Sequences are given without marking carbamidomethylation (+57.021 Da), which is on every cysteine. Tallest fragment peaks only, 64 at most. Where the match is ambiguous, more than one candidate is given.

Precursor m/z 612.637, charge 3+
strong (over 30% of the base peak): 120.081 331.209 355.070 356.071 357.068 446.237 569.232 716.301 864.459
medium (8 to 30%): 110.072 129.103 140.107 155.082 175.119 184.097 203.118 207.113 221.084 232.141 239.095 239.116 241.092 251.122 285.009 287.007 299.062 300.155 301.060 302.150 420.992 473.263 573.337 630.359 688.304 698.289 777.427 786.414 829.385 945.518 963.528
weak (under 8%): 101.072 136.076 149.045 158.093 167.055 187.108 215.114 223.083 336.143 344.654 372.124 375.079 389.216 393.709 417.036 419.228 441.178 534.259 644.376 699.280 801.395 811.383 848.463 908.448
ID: THSDQFLVSFK[+100.0160]DVGR - 99%
Mods: succinylation on K11; Molecular formula: C81H122N22O27; Theoretical neutral mass: 1834.8850 Da; Share of listed intensity explained: 40%; Bond coverage: 10 of 14; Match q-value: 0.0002; From protein: ATP synthase F(1) complex subunit gamma, mitochondrial (Atp5f1c, Q91VR2); Residues: 144-158; Taxon: Mus musculus; Residues the ladder does not order: T1-H2, S3-D4, S9-K11
Identified fragments: 120.08 immonium F, 716.30 b6+, 331.21 y3+, 569.23 b5+, 446.24 y4+, 175.12 y1+, 829.39 b7+, 232.14 y2+, 239.12 b2+, 110.07 immonium H, 698.29 b6-H2O+, 688.30 a6+, 699.28 b6-NH3+, 441.18 b4+, 908.45 y7+, 158.09 y1-NH3+, 389.22 QFL internal, 801.40 a7+, 101.07 immonium Q, 215.11 y2-NH3+

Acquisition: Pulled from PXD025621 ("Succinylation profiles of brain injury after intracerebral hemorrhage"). Species sampled: Mus musculus. The study asks how lysine succinylation of brain proteins changes after intracerebral hemorrhage in mice. Hemorrhage was induced by collagenase injection into the left striatum, with saline-injected sham controls. Brain tissue was taken 3 days later for label-free quantitative succinylproteomics, with three biological replicates per group. Sample details: strain: C57BL/6; material: brain tissue; treatment: sham (saline injection); time: 3 days after surgery; extract: succinyllysine-enriched peptides. Cleaved with trypsin. Fragmentation: HCD; instrument: Q Exactive HF.